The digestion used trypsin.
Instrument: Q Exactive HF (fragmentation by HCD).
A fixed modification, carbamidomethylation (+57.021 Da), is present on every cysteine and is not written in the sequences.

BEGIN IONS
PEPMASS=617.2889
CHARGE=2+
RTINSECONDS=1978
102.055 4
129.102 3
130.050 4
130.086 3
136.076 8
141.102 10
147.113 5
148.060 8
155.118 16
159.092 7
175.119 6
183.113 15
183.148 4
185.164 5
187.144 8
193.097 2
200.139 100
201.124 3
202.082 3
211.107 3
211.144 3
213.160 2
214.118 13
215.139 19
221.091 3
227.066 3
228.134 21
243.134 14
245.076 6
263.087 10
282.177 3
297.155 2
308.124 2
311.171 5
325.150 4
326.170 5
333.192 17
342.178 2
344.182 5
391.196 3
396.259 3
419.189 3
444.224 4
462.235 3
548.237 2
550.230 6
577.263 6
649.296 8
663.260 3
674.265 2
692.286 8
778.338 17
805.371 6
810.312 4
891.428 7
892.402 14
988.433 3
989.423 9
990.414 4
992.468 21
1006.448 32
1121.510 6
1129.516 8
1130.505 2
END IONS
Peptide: NINSLDDEWK [99%]
Modified residues: none
Elemental formula: C53H80N14O20
Monoisotopic mass: 1232.5673 Da
Residues the ladder does not order: N1-I2
Peaks accounted for: 102.055 Imm-E, 129.102 y1-H2O, 130.086 y1-NH3, 147.113 y1, 159.092 Imm-W, 183.113 internal SL-H2O, 200.139 a2, 201.124 internal SL, 202.082 internal NS, 211.107 b2-NH3, 227.066 internal DE-H2O, 228.134 b2, 245.076 internal DE, 325.150 b3-NH3, 333.192 y2, 342.178 b3, 444.224 y3-H2O, 462.235 y3, 577.263 y4, 692.286 y5, 805.371 y6, 892.402 y7, 988.433 y8-H2O, 989.423 y8-NH3, 1006.448 y8